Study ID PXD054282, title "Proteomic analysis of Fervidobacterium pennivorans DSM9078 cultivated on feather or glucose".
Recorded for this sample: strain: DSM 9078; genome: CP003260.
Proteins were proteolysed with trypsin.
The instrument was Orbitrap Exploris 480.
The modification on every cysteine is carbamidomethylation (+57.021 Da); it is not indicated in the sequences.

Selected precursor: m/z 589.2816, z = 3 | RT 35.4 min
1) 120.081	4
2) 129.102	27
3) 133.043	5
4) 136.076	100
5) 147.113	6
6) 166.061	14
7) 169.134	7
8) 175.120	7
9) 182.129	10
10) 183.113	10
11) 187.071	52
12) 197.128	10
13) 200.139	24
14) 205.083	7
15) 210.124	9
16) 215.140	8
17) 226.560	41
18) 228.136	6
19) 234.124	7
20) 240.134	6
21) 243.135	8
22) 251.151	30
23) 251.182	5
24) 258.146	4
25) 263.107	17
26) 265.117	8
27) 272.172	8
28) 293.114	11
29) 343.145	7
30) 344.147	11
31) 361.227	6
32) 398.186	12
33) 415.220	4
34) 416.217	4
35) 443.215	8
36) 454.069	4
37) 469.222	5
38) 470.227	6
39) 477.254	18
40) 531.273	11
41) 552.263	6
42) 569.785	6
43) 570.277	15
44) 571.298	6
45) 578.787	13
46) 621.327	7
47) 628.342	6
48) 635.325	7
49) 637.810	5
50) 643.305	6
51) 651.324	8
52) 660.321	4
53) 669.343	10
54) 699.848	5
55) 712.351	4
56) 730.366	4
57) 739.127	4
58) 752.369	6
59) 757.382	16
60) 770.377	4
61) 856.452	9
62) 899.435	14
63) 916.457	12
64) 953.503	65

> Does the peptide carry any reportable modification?
Yes, it bears oxidation on M3.

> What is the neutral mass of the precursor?
1764.823 Da, from (m/z − 1.00728) × 3.

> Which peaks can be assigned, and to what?
205.083: y2
251.151: b2
398.186: b3
469.222: b4
570.277: b5
669.343: b6
770.377: b7
899.435: b8
578.787: b10++
635.325: b11++
699.848: b12++
187.071: y2-H2O
552.263: b5-H2O
651.324: b6-H2O
752.369: b7-H2O
569.785: b10-H2O++
136.076: imm Y

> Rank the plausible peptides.
IHM(+15.99)ATVTEKEIEYEG
Certainty: 99%
Not ruled out: nothing close

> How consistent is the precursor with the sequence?
m/z calculated: 589.2819. Resulting error: -0.6 ppm.